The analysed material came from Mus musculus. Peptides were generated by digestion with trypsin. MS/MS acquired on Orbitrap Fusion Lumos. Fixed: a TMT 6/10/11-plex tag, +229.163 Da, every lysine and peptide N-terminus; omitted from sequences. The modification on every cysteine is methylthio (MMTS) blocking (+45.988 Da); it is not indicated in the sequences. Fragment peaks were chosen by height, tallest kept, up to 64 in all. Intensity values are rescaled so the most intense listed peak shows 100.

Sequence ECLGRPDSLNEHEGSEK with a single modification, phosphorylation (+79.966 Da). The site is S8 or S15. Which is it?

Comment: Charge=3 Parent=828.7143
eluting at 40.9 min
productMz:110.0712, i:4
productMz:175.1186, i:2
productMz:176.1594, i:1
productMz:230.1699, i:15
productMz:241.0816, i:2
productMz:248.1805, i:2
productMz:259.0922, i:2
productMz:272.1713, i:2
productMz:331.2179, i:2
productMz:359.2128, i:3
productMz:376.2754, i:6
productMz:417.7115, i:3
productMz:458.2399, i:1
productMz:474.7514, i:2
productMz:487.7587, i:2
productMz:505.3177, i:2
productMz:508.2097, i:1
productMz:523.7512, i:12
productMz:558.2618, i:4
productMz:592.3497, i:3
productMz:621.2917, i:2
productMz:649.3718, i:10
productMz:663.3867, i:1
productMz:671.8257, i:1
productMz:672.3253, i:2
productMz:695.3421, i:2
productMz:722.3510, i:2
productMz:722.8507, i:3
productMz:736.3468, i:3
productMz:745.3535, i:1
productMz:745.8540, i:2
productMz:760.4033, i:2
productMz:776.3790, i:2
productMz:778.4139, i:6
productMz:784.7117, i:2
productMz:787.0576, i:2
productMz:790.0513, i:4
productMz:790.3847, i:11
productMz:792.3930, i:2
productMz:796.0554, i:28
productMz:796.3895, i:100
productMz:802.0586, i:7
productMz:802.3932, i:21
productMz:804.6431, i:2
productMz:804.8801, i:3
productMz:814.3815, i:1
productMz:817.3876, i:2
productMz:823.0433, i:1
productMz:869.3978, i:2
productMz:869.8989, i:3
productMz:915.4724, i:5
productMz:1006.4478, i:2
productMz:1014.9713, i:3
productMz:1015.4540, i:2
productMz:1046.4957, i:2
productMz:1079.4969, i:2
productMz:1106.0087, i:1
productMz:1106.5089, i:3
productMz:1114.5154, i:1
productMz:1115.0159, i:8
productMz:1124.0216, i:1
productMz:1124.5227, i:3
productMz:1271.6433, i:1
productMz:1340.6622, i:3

The modified residue is S8: ECLGRPDS[Phospho]LNEHEGSEK. The ion evidence from y4 at 649.3718, y5 at 778.4139 and y6 at 915.4724 matches a modified S8 and not a modification on S15.

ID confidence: 0.99
Marked peaks: 376.28 is y1, 505.32 is y2, 592.35 is y3, 649.37 is y4, 778.41 is y5, 915.47 is y6, 458.24 is y6++, 1271.64 is y9, 359.21 is b1, 508.21 is b2, 621.29 is b3, 417.71 is b5++, 1046.50 is b7, 523.75 is b7++, 760.40 is y5-H2O, 1340.66 is y10-H3PO4, 817.39 is b5-NH3, 558.26 is b8-H3PO4++, 671.83 is b10-H3PO4++, 736.35 is b11-H3PO4++, 804.88 is b12-H3PO4++, 869.40 is b13-H3PO4++, 331.22 is a1, 796.06 is precursor-H3PO4+++, 823.04 is precursor-NH3+++, 110.07 is immonium H, 230.17 is cleaved tag, 672.33 is b10-H3PO4++ M+1, 869.90 is b13-H3PO4++ M+1